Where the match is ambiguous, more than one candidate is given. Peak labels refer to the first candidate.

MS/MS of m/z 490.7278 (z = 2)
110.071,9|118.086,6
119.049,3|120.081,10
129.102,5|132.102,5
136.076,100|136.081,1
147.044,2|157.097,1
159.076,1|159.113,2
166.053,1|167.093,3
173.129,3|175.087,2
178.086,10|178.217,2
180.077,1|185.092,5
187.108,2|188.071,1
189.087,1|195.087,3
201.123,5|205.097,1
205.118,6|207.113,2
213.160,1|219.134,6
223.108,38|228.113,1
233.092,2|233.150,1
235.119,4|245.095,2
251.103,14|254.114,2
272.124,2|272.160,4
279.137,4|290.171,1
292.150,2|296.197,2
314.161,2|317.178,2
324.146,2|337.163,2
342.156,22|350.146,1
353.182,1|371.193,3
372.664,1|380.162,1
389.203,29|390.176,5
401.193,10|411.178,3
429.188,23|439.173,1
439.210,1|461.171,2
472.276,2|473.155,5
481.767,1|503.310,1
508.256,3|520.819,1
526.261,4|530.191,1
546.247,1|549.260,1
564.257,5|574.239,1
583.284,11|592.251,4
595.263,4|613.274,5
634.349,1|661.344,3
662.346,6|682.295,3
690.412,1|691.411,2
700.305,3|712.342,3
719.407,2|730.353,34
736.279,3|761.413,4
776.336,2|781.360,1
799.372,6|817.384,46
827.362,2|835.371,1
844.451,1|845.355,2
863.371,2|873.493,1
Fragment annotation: {"H immonium": 110.07, "y1": 118.09, "F immonium": 120.08, "Y immonium": 136.08, "int(PS-CO)": 157.10, "int(GH-CO)": 167.09, "int(PS)": 185.09, "y2-H2O": 187.11, "int(GH)": 195.09, "int(FG)": 205.10, "y2": 205.12, "a2": 223.11, "b2-H2O": 233.09, "int(HP)": 235.12, "b2": 251.10, "int(PSS-H2O)": 254.11, "int(PSS)": 272.12, "y3": 292.15, "int(FGH)": 342.16, "y4-H2O": 371.19, "b3-H2O": 380.16, "y4": 389.20, "int(SFGH)": 429.19, "int(FGHP)": 439.21, "y5-H2O": 508.26, "y5": 526.26, "a5": 564.26, "b5-H2O": 574.24, "y6": 583.28, "b5": 592.25, "y7-H2O": 712.34, "y7": 730.35, "b7": 776.34, "y8-H2O": 799.37, "y8": 817.38, "a8": 835.37, "b8-H2O": 845.36, "b8": 863.37}
Match: YSFGHPSSV
Assignment confidence: 0.99
Not ruled out: none
Modifications: none | Calculated monoisotopic mass: 979.4399 Da | Error: +1.1 ppm | Cleavages seen: 8 of 8 | Species: Homo sapiens | Order not fixed by the main ion series: none

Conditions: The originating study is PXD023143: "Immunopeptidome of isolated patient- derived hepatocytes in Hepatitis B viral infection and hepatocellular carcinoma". Source species: Homo sapiens. The sample: extract: HLA-I bound peptides (immunoprecipitation). Data were acquired on peptides that had not been treated with a protease. Data were collected with HCD fragmentation on Orbitrap Fusion Lumos.